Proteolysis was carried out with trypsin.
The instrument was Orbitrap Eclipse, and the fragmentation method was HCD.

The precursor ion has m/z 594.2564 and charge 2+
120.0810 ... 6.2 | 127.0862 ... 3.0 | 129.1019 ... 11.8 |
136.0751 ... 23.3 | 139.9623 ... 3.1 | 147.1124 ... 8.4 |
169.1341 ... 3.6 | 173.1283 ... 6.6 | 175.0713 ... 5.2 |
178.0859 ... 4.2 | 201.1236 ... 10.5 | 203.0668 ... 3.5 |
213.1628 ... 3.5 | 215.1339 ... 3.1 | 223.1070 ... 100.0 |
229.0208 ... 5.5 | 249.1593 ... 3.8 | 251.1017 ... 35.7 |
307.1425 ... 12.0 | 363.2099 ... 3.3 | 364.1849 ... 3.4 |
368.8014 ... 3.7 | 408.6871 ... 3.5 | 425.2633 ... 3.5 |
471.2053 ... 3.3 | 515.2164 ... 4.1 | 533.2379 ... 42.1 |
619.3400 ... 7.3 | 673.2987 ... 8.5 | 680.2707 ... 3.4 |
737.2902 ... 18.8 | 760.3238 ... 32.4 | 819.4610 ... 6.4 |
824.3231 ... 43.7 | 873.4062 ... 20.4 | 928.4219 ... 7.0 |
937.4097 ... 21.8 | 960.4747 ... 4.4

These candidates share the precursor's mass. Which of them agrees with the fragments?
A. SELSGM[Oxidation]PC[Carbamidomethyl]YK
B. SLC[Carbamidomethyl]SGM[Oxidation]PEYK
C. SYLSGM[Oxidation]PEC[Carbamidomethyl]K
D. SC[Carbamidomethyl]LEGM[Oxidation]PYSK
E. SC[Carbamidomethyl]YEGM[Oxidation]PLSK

C.

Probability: 0.99
Matched peaks: 147.11 [y1] | 307.14 [y2] | 533.24 [y4] | 680.27 [y5] | 737.29 [y6] | 824.32 [y7] | 937.41 [y8] | 251.10 [b2] | 364.18 [b3] | 129.10 [y1-H2O] | 673.30 [y6-CH4SO] | 760.32 [y7-CH4SO] | 873.41 [y8-CH4SO] | 223.11 [a2] | 173.13 [int LS-CO] | 201.12 [int LS] | 136.08 [immonium Y]